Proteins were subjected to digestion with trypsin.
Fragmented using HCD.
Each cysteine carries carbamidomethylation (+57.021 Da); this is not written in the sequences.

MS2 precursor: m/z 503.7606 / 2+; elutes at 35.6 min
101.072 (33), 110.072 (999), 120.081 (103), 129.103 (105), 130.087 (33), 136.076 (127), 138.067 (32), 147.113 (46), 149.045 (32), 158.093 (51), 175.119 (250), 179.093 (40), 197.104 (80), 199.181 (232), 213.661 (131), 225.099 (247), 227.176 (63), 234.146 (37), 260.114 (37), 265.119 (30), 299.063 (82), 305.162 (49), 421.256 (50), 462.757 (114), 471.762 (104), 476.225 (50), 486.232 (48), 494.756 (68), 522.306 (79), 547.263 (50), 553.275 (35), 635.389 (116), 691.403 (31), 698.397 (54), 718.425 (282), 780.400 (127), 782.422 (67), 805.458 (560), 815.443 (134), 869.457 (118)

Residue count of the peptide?
Number of residues: 8.

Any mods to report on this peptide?
Yes. To report: oxidation on M3.

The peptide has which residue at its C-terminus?
Arginine [R].

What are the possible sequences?
HSM(ox)LTVFR (prob. 99%)

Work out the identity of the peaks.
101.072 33 none
110.072 999 H immonium
120.081 103 F immonium
129.103 105 none
130.087 33 none
136.076 127 none
138.067 32 none
147.113 46 none
149.045 32 none
158.093 51 y_1-NH3+
175.119 250 y_1+
179.093 40 none
197.104 80 a_2+
199.181 232 none
213.661 131 none
225.099 247 b_2+
227.176 63 none
234.146 37 none
260.114 37 none
265.119 30 none
299.063 82 none
305.162 49 y_2-NH3+
421.256 50 y_3+
462.757 114 none
471.762 104 precursor-CH4SO++
476.225 50 none
486.232 48 none
494.756 68 precursor-H2O++
522.306 79 y_4+
547.263 50 none
553.275 35 none
635.389 116 y_5+
691.403 31 none
698.397 54 none
718.425 282 y_6-CH4SO+
780.400 127 none
782.422 67 y_6+
805.458 560 y_7-CH4SO+
815.443 134 none
869.457 118 y_7+

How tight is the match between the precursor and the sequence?
m/z calculated: 503.7606. Resulting error: +0.1 ppm.

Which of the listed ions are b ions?
b2.